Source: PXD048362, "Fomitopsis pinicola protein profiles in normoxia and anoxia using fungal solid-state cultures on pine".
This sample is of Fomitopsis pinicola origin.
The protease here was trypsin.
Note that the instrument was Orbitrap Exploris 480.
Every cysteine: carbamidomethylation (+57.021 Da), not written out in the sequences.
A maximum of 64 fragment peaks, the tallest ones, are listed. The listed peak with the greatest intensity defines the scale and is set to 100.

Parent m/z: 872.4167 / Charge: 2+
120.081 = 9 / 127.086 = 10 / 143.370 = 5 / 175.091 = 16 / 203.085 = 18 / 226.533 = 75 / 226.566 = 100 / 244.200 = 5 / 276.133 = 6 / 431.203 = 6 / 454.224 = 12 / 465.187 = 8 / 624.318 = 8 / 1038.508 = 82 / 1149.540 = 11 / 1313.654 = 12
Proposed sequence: AMIDFQPESTGLGSYK, 90%
Modifications: none; Theoretical neutral mass: 1742.8185 Da; Backbone bonds with an ion: 4 of 15; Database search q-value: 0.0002; Protein match: Transketolase (FOMPIDRAFT_1056926, S8EL82); Location: 396-411; Measured neutral mass: 1742.819 Da; Order not fixed by the main ion series: A1-M2, I3-D4, F5-Q6, P7-L12, G13-K16
Identified fragments: 454.22 (y4), 1038.51 (y10), 1313.65 (y12), 203.09 (b2), 431.20 (b4), 1149.54 (y11-NH3), 175.09 (a2), 276.13 (FQ internal), 120.08 (imm. F)